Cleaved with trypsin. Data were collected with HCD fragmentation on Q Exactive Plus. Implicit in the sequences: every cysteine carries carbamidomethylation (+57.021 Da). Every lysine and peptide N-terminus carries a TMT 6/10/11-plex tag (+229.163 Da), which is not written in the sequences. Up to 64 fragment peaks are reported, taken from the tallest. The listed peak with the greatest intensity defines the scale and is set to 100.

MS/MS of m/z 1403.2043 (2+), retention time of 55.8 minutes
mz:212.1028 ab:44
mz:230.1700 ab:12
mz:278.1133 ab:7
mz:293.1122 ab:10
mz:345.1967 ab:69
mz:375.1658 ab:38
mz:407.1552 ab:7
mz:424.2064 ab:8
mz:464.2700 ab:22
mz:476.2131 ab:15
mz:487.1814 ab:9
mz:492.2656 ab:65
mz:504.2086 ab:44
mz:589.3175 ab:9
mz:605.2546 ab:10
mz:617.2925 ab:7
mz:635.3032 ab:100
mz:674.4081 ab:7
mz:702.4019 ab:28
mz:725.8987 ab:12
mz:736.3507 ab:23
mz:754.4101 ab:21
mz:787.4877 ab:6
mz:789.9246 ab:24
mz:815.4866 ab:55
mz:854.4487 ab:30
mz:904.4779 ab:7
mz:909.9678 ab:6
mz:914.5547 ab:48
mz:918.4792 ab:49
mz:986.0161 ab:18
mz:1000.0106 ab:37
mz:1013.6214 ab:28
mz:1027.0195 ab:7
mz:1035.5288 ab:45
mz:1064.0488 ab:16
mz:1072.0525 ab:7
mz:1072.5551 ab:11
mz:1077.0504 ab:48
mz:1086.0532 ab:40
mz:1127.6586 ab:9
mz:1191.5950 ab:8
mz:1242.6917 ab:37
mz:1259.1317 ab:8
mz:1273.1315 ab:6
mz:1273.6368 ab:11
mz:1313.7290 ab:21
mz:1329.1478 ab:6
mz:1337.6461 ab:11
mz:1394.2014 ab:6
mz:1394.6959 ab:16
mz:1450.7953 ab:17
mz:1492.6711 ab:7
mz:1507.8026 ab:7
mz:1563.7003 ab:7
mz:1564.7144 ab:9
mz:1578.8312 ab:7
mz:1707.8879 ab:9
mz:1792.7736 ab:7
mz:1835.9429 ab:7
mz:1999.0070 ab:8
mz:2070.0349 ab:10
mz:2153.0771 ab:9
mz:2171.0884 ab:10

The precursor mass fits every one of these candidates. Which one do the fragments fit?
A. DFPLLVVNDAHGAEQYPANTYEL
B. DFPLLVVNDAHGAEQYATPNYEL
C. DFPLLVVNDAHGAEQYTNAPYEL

B fits best. Series b and y, matched ions: 29 for A, 35 for B and 29 for C.

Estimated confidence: very high, 99%
Peak annotations: int(PN) at 212.10 | whole tag at 230.17 | int(NY) at 278.11 | int(YE) at 293.11 | b1 at 345.20 | int(PNY) at 375.17 | int(NYE) at 407.16 | y3 at 424.21 | a2 at 464.27 | int(TPNY) at 476.21 | b2 at 492.27 | int(PNYE) at 504.21 | b3 at 589.32 | y5-H2O at 617.29 | y5 at 635.30 | a4 at 674.41 | b4 at 702.40 | b11++ at 725.90 | y6 at 736.35 | b12++ at 754.41 | a5 at 787.49 | b13++ at 789.92 | b5 at 815.49 | b14++ at 854.45 | b15-NH3++ at 909.97 | b6 at 914.55 | b15++ at 918.48 | b16++ at 1000.01 | b7 at 1013.62 | b17-NH3++ at 1027.02 | b17++ at 1035.53 | b18-H2O++ at 1077.05 | b18++ at 1086.05 | b8 at 1127.66 | b20++ at 1191.60 | b9 at 1242.69 | b21++ at 1273.13 | b21++ 13C at 1273.64 | b10 at 1313.73 | b22-NH3++ at 1329.15 | b22++ at 1337.65 | p-H2O++ at 1394.20 | p-NH3++ at 1394.70 | b11 at 1450.80 | y13 at 1492.67 | b12 at 1507.80 | y14 at 1563.70 | y14 13C at 1564.71 | b13 at 1578.83 | b14 at 1707.89 | y16 at 1792.77 | b15 at 1835.94 | b16 at 1999.01 | b17 at 2070.03 | b18-H2O at 2153.08 | b18 at 2171.09